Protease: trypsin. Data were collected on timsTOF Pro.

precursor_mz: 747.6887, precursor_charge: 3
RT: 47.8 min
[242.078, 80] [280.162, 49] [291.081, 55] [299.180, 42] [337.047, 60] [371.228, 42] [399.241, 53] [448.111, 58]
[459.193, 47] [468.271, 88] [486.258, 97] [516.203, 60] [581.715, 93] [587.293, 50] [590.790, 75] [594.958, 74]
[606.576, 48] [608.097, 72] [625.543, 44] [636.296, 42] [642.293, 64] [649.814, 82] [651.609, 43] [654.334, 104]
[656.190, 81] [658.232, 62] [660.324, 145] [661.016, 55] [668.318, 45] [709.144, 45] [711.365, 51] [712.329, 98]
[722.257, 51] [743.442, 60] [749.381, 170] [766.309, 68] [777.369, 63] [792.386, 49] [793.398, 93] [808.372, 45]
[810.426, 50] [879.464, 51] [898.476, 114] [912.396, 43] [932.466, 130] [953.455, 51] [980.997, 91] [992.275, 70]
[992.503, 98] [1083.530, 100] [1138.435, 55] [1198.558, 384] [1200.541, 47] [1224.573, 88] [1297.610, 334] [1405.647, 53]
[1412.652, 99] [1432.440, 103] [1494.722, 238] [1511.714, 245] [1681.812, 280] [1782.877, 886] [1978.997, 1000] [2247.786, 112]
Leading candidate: DM(+15.99)PVTVAVDVN(+0.98)GESVHTTGPAK
Certainty: highly likely, 90%
Bonds covered: 10 of 21
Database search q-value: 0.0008
Observed mass: 2240.044 Da
Identified fragments: VTVA internal = 371.23, b4 = 459.19, y12-H2O^2 = 590.79, y7 = 711.37, b7-H2O = 712.33, y8-NH3 = 793.40, y8 = 810.43, y9-H2O = 879.46, y19-H2O^2 = 932.47, y20-H2O^2 = 981.00, y11 = 1083.53, y12 = 1198.56, y13 = 1297.61, y14 = 1412.65, y15-NH3 = 1494.72, y15 = 1511.71, y17 = 1681.81, y18 = 1782.88, y20 = 1979.00